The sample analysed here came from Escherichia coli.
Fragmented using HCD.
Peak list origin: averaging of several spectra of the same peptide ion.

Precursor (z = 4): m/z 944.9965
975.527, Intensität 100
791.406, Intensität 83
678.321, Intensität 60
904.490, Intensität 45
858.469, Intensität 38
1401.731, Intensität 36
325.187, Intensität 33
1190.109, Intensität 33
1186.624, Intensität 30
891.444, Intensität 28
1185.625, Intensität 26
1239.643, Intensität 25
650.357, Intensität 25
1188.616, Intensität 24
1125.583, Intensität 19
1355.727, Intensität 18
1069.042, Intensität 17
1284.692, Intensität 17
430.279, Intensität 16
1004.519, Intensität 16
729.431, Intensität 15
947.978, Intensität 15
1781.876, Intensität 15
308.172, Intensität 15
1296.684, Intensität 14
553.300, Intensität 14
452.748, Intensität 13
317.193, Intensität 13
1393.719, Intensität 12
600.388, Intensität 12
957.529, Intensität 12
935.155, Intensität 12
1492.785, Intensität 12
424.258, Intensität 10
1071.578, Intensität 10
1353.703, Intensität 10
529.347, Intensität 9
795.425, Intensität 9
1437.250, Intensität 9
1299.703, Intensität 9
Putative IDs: {"HGLPASDIIAPNLVELEILC[Carbamidomethyl]EHAVNNVEEAVLAAR": "99%"}
PTMs: carbamidomethylation on C20; Matched intensity: 94%; Backbone bonds with an ion: 25 of 34; Species: Escherichia coli; Residues the ladder does not order: H1-L3, P4-D7, P11-N12, C20-E21, A33-R35
Explained peaks: 308.17 is b3, 317.19 is y3, 325.19 is internal PNL, 424.26 is internal PNLV, 430.28 is y4, 452.75 is b9^2, 529.35 is y5, 553.30 is internal PNLVE, 600.39 is y6, 650.36 is b13^2, 678.32 is b7, 729.43 is y7, 791.41 is b8, 858.47 is y8, 891.44 is y16^2, 904.49 is b9, 947.98 is y17^2, 957.53 is y9, 975.53 is b10, 1004.52 is y18^2, 1069.04 is y19^2, 1071.58 is y10, 1125.58 is y20^2, 1185.63 is y11, 1186.62 is b12, 1190.11 is y21^2, 1239.64 is y22^2, 1284.69 is y12, 1296.68 is b24^2, 1299.70 is b13, 1353.70 is b25^2, 1355.73 is y13, 1401.73 is y25^2, 1437.25 is y26^2, 1492.79 is y14, 1781.88 is y16